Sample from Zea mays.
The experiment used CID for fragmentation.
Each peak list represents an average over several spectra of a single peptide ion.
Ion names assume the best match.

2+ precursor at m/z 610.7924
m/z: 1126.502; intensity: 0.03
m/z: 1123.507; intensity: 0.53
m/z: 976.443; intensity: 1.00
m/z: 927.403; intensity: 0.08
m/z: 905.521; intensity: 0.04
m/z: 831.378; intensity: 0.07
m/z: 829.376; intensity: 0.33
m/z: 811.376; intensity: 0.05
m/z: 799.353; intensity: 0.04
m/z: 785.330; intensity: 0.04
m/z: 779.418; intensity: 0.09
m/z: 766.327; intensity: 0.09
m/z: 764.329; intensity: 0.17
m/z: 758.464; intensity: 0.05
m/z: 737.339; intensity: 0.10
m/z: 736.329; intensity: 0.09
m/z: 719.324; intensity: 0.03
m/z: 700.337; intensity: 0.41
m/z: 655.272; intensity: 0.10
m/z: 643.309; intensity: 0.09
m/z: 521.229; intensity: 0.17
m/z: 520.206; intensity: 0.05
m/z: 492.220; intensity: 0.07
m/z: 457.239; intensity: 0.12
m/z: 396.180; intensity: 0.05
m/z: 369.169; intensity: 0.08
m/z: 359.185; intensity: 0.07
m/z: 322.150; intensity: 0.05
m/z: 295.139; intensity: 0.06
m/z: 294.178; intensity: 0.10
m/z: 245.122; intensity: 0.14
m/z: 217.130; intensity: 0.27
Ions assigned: 976.44: y7; 1123.51: y8; 700.34: y5; 829.38: y6; 217.13: a2; 521.23: b4; 764.33: b6; 245.12: b2; 457.24: y3; 294.18: y2; 643.31: y4; 736.33: a6; 927.40: b7; 295.14: internal FF; 520.21: internal FEGW; 811.38: y6-H2O
Best candidate: PFFEGWYFK (confident)
Formula: C65H77N11O13
Explained intensity: 79%
Source protein: Tocopherol cyclase, chloroplastic (SXD1, Q94FY8)
Position in protein: 79-87
Taxon: Zea mays
Residues the ladder does not order: F8-K9